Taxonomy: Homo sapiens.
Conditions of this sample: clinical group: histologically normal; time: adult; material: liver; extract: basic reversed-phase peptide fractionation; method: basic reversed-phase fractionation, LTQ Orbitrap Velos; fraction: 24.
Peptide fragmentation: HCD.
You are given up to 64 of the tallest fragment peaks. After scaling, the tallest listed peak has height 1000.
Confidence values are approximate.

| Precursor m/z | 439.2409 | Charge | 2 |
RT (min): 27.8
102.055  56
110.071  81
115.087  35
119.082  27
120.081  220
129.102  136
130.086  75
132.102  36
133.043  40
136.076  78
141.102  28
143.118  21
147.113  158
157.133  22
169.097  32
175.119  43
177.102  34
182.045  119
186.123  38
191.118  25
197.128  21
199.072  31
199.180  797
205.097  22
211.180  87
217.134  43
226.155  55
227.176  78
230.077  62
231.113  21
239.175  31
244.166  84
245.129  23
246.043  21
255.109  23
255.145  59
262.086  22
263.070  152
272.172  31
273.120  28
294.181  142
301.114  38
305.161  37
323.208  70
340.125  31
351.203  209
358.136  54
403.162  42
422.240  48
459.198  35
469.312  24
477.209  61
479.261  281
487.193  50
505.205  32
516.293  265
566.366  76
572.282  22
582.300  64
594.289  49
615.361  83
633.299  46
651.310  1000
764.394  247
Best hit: LIGDGAGFK (99%)
Modifications: none; Theoretical neutral mass: 876.4705 Da; Mass error: -3.7 ppm; Explained intensity: 61%; Backbone bonds with an ion: 8 of 8; Protein match: Medium-chain specific acyl-CoA dehydrogenase, mitochondrial (ACADM, P11310); Protein positions: 263-271; Species: Homo sapiens; Order not fixed by the main ion series: none
Identified fragments:
147.113,y(1) +K
294.181,y(2) +F
351.203,y(3) +G
422.240,y(4) +A
479.261,y(5) +G
594.289,y(6) +D
651.310,y(7) +G
764.394,y(8) +I
227.176,b(2) +LI
129.102,y(1)-H2O
130.086,y(1)-NH3
633.299,y(7)-H2O
199.180,a(2)
177.102,int. GF-CO
205.097,int. GF
230.077,int. GDG
301.114,int. GDGA
120.081,imm F